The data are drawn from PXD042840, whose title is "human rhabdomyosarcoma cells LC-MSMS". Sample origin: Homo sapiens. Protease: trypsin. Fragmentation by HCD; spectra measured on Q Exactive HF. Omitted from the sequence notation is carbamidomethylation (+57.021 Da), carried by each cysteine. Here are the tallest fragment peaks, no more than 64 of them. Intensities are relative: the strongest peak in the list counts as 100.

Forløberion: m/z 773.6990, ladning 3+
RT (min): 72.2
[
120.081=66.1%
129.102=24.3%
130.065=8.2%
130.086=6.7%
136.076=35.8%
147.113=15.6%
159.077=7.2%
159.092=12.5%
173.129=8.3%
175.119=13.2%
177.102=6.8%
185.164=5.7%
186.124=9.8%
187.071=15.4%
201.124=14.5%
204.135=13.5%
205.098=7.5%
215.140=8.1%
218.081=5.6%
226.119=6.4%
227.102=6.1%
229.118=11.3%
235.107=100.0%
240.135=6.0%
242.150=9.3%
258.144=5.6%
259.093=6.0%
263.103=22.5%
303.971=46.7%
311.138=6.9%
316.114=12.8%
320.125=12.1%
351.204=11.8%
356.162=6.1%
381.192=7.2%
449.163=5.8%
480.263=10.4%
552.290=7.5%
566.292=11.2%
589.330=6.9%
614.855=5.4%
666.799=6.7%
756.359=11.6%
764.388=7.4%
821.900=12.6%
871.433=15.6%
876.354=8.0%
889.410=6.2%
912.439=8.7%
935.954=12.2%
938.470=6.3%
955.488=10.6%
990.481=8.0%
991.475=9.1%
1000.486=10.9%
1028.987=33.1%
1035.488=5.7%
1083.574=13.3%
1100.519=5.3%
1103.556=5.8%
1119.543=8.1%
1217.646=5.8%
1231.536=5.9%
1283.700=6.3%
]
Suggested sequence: N[+0.9840]FGEEVDDESLKELFSQFGK
Reliability: very strong
PTMs: deamidation on N1
Formula: C103H151N23O38
Bonds covered: 14 of 19
Measured neutral mass: 2318.075 Da
Annotation:
[
120.081=66.1% (F immonium)
129.102=24.3% (y1-H2O)
130.065=8.2% (unknown)
130.086=6.7% (y1-NH3)
136.076=35.8% (unknown)
147.113=15.6% (y1)
159.077=7.2% (internal GE-CO)
159.092=12.5% (unknown)
173.129=8.3% (internal SL-CO)
175.119=13.2% (unknown)
177.102=6.8% (internal FG-CO)
185.164=5.7% (unknown)
186.124=9.8% (y2-H2O)
187.071=15.4% (internal GE)
201.124=14.5% (internal SL)
204.135=13.5% (y2)
205.098=7.5% (internal FG)
215.140=8.1% (unknown)
218.081=5.6% (unknown)
226.119=6.4% (unknown)
227.102=6.1% (unknown)
229.118=11.3% (internal EV)
235.107=100.0% (a2)
240.135=6.0% (y4++)
242.150=9.3% (unknown)
258.144=5.6% (internal KE)
259.093=6.0% (internal EE)
263.103=22.5% (b2)
303.971=46.7% (unknown)
311.138=6.9% (unknown)
316.114=12.8% (internal GEE)
320.125=12.1% (b3)
351.204=11.8% (y3)
356.162=6.1% (unknown)
381.192=7.2% (unknown)
449.163=5.8% (b4)
480.263=10.4% (unknown)
552.290=7.5% (unknown)
566.292=11.2% (y5)
589.330=6.9% (unknown)
614.855=5.4% (unknown)
666.799=6.7% (unknown)
756.359=11.6% (unknown)
764.388=7.4% (y13++)
821.900=12.6% (y14++)
871.433=15.6% (y15++)
876.354=8.0% (unknown)
889.410=6.2% (unknown)
912.439=8.7% (unknown)
935.954=12.2% (y16++)
938.470=6.3% (y8-NH3)
955.488=10.6% (y8)
990.481=8.0% (unknown)
991.475=9.1% (y17-H2O++)
1000.486=10.9% (y17++)
1028.987=33.1% (y18++)
1035.488=5.7% (unknown)
1083.574=13.3% (y9)
1100.519=5.3% (unknown)
1103.556=5.8% (unknown)
1119.543=8.1% (unknown)
1217.646=5.8% (unknown)
1231.536=5.9% (unknown)
1283.700=6.3% (y11)
]